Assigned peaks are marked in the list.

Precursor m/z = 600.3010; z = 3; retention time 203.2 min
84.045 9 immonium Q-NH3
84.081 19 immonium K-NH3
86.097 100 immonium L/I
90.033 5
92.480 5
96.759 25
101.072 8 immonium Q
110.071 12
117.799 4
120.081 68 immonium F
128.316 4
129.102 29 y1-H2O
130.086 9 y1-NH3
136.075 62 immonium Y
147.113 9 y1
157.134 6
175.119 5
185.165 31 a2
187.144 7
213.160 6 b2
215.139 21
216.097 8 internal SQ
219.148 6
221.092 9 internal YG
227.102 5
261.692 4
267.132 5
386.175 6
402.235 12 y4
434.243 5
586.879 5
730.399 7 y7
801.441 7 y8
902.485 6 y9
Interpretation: IVDYGDSFTASQLGPTK
Match probability: 0.90
Modifications: none
Molecular formula: C80H123N19O28
Calculated mass: 1797.8785 Da
Error: +1.5 ppm
Intensity explained: 75%
Backbone bonds with an ion: 6 of 16
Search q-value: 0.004
Source protein: DM10 domain-containing protein (TRIADDRAFT_51403, B3RIX3)
Neutral mass: 1797.881 Da
Residues the ladder does not order: I1-V2, D3-F8, S11-L13, G14-T16

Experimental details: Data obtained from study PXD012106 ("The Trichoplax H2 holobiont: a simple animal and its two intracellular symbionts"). Taxon: Trichoplax sp. H2. Experimental condition: material: whole animals. Proteolysis: trypsin. Fragmentation by HCD; spectra measured on Q Exactive.